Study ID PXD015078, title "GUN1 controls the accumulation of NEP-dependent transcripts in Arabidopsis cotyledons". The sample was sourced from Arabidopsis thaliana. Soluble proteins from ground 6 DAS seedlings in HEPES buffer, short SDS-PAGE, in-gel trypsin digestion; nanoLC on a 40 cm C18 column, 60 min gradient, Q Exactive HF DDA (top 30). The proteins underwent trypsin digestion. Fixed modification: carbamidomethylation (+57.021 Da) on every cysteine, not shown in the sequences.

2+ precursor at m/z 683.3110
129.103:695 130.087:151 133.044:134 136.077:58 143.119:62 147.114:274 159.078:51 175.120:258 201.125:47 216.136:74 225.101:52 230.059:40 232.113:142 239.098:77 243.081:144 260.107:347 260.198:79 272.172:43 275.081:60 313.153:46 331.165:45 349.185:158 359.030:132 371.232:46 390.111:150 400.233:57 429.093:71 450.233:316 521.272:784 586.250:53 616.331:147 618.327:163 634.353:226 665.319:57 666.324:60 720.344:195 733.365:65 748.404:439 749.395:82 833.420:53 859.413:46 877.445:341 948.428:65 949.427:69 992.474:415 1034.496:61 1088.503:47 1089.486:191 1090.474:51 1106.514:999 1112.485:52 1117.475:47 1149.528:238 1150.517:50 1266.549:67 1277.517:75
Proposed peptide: VCNDENLATSSR (0.50); or VCNDENIATSSR (0.50)
I/L variants: identical fragment masses.
Neutral mass: 1364.607 Da
Assignments (first sequence): [(133.044, "immonium C(cam)"), (175.120, "y1"), (232.113, "a2"), (260.107, "b2"), (275.081, "int CN"), (349.185, "y3"), (390.111, "int CND"), (450.233, "y4"), (521.272, "y5"), (634.353, "y6"), (748.404, "y7"), (877.445, "y8"), (992.474, "y9"), (1088.503, "y10-H2O"), (1089.486, "y10-NH3"), (1106.514, "y10"), (1266.549, "y11")]